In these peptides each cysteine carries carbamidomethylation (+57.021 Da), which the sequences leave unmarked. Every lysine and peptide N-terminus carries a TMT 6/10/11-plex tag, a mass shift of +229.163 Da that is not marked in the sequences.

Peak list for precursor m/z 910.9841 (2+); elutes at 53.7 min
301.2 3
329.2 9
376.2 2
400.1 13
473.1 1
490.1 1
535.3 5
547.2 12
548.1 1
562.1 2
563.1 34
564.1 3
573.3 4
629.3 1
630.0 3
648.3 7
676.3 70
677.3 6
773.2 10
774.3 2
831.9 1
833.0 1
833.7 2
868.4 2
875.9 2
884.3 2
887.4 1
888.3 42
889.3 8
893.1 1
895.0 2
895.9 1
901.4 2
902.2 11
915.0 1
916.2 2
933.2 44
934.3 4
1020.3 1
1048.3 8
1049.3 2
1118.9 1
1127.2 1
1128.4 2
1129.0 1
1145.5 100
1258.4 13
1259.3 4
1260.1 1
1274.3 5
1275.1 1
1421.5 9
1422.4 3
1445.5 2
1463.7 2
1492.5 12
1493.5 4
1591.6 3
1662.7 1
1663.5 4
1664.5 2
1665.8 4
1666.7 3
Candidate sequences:
* VAYLPDCPEGNK [0.99]
Modified residues: only the fixed ones | Chemical formula: C75[13C]8H131N17[15N]2O24S | Mass error: -0.4 ppm | Explained intensity: 85% | Cleavages seen: 7 of 11 | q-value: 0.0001 | From protein: Probable E3 ubiquitin-protein ligase DTX3 (Dtx3, Q80V91) | Residues: 266-277 | Organism: Mus musculus | Stretches of unproven order: P5-D6, C7-E9, G10-N11
Labelled peaks:
mz,ion
376.2,y1 +K
547.2,y3 +GN
933.2,y6 +CPE
1145.5,y8 +PD
573.3,y8 2+
1258.4,y9 +L
1421.5,y10 +Y
1492.5,y11 +A
329.2,b1 +V
400.1,b2 +A
563.1,b3 +Y
888.3,b6 +LPD
1274.3,b9 +CPE
1445.5,b11 +GN
916.2,y6-NH3
301.2,a1
535.3,a3
648.3,a4
676.3,b4 or y4
773.2,y5 or b5
1048.3,y7 or b7
548.1,y3 13C
564.1,b3 13C
889.3,b6 13C
934.3,y6 13C
1259.3,y9 13C
1422.4,y10 13C
1493.5,y11 13C

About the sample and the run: Organism of origin: Mus musculus. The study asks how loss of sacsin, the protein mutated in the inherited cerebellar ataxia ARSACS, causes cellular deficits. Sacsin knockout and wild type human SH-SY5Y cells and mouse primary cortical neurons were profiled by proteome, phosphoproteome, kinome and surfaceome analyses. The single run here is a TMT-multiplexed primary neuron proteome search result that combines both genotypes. Protease: trypsin. Frag. method: CID. Fragments were measured at unit resolution, so match them within 0.5 m/z.